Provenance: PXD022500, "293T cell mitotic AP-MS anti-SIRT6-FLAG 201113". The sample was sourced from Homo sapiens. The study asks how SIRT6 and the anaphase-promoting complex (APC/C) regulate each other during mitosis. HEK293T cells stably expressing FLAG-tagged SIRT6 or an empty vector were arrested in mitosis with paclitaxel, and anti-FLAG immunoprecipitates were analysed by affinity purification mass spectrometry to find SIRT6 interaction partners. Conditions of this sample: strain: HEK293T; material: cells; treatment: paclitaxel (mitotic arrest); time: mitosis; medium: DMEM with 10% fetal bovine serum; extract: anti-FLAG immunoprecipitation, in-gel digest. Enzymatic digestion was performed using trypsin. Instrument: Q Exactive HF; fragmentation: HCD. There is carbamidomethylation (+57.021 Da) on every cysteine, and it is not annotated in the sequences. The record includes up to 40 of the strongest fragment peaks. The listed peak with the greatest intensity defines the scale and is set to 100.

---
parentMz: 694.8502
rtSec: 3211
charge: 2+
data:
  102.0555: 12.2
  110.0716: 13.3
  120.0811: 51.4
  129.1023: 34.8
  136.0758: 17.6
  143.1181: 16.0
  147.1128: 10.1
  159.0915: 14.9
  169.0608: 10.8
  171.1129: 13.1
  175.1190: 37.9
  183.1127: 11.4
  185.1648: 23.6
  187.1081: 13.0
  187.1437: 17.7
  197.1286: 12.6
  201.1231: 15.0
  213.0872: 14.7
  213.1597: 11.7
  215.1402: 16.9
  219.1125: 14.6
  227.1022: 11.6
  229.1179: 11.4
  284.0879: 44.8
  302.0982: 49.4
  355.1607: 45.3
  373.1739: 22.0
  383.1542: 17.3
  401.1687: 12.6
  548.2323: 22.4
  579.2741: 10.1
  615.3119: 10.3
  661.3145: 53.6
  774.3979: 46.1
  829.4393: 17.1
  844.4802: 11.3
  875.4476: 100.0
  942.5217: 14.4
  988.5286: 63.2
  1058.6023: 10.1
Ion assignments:
102.06 a1
169.06 b2-H2O
175.12 y1
185.16 internal VL-CO
187.14 internal LT-CO
197.13 internal LT-H2O
213.16 internal VL
215.14 internal LT
284.09 b3-H2O
302.10 b3
373.17 a4
383.15 b4-H2O
401.17 b4
548.23 y4
661.31 y5
774.40 y6
875.45 y7
988.53 y8
Peptide call: EGDVLTLLES[+27.9949]ER, good, 85%
Formula: C58H97N15O24
Theoretical neutral mass: 1387.6831 Da
Explained intensity: 60%
Bond coverage: 7 of 11
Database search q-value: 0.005
Protein: Small ribosomal subunit protein eS28 (RPS28, P62857)
Location: 52-63
Observed mass: 1387.686 Da